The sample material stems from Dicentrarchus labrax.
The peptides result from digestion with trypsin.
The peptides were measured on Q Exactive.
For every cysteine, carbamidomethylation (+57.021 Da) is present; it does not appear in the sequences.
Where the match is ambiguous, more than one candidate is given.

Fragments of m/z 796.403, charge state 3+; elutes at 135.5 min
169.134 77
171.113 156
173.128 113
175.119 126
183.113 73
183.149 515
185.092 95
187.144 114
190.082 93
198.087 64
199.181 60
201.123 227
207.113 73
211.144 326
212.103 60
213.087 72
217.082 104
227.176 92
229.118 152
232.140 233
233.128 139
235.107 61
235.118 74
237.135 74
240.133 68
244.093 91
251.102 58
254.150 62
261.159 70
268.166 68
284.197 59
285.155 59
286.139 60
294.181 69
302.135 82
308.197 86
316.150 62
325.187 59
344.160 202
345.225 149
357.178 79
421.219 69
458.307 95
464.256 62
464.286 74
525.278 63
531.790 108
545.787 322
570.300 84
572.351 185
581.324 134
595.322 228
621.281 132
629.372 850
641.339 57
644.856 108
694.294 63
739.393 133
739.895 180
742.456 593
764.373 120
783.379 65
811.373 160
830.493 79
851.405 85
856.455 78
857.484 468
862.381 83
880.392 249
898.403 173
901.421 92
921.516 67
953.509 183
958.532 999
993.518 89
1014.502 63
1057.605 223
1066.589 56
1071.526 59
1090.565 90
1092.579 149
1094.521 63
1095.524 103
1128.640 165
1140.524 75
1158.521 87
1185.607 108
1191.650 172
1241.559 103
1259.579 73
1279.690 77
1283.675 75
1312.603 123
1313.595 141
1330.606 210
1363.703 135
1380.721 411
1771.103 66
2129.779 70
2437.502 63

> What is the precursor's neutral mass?
2386.187 Da, obtained as 3 × (m/z − 1.00728).

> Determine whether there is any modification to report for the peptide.
Negative.

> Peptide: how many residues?
23 residues.

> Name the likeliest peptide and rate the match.
1. EGGFSPHVSPYTAVTDLGNLLGR 99%

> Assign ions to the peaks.
internal AV = 171.113, internal VT-CO = 173.128, y1 = 175.119, internal VT-H2O = 183.113, internal SP = 185.092, internal LL-CO = 199.181, internal VT = 201.123, internal TD = 217.082, internal LL = 227.176, internal DL = 229.118, y2 = 232.140, internal PH = 235.118, internal HV = 237.135, b3 = 244.093, internal LLG = 284.197, internal LGN = 285.155, internal DLG = 286.139, internal VTD = 316.150, y3 = 345.225, internal SPHV = 421.219, y4 = 458.307, y5 = 572.351, b12-H2O++ = 621.281, y6 = 629.372, b7-H2O = 694.294, y7 = 742.456, a8 = 783.379, b8 = 811.373, y8 = 857.484, b9-H2O = 880.392, b9 = 898.403, y9 = 958.532, y10 = 1057.605, y11 = 1128.640, b11 = 1158.521, b12-H2O = 1241.559, b12 = 1259.579, b13-H2O = 1312.603, b13 = 1330.606
Another precursor seems to contribute: FSQDFDEFLDAGIEMAGHTQK, 3+, precursor 796.03. Ions: b2 = 235.107, y5 = 570.300, y6 = 641.339, y8 = 901.421, y9 = 1014.502, y10 = 1071.526